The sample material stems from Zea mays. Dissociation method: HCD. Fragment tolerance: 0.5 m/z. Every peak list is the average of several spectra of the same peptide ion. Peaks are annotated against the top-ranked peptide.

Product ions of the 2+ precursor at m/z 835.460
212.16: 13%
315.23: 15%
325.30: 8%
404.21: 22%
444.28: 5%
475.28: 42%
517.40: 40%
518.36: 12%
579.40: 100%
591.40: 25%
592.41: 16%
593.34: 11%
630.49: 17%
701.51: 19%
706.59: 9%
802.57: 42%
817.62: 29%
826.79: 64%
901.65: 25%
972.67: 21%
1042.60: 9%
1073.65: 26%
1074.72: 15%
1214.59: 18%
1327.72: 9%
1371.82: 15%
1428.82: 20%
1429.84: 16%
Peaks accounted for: 517.40 y5; 518.36 y5 iso1; 579.40 b7-H2O; 630.49 y6; 701.51 y7; 802.57 y8; 826.79 precursor-H2O^2; 901.65 y9; 972.67 y10; 1073.65 y11; 1074.72 y11 iso1; 1371.82 y15; 1428.82 y16; 1429.84 y16 iso1
Peptide candidates:
1. QLGPGGSTAVTAIVVDGK (confidence 99%)
Modified residues: none; Calculated monoisotopic mass: 1668.9046 Da; Share of listed intensity explained: 65%; Cleavages seen: 9 of 17; Residues the ladder does not order: Q1-L2, P4-S7, V14-K18